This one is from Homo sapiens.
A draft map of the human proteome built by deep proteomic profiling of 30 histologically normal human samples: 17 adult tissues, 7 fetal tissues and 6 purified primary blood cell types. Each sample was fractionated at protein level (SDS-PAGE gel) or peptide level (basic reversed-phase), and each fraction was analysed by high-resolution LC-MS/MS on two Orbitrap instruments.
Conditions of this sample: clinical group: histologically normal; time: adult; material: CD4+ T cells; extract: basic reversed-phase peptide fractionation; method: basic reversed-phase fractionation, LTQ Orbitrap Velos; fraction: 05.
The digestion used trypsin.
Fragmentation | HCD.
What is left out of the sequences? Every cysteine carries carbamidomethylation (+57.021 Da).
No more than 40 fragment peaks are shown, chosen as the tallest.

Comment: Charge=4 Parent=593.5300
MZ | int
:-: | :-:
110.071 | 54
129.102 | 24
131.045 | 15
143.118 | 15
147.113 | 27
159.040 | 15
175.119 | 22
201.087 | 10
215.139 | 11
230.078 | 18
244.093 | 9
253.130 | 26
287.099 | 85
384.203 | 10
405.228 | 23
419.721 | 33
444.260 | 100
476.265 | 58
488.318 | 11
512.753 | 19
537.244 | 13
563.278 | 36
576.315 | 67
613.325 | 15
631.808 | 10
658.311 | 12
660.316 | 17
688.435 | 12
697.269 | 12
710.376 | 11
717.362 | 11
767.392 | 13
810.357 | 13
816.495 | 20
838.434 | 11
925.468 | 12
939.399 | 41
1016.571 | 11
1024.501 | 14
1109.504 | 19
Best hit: [Carbamyl]-DAGLHCLELGHTGEAGPHAMVR - 0.99
Modified residues: carbamylation on the N-terminus
Monoisotopic mass: 2370.0957 Da
Explained intensity: 61%
Cleavages seen: 18 of 21
Order not fixed by the main ion series: L4-H5, G13-E14, M20-V21
Fragment assignments:
b3: 287.099
y4: 476.265
H immonium: 110.071
b8: 939.399
y11^2: 563.278
y8^2: 419.721
y3: 405.228
y1: 175.119
b10: 1109.504
y10^2: 512.753
b2: 230.078
y13^2: 660.316
a1: 131.045
y5: 613.325
b1: 159.040
y10: 1024.501
b5: 537.244
b7: 810.357
y7: 767.392
b6: 697.269
y8: 838.434
y6: 710.376
y12^2: 631.808
y7^2: 384.203
internal-EA: 201.087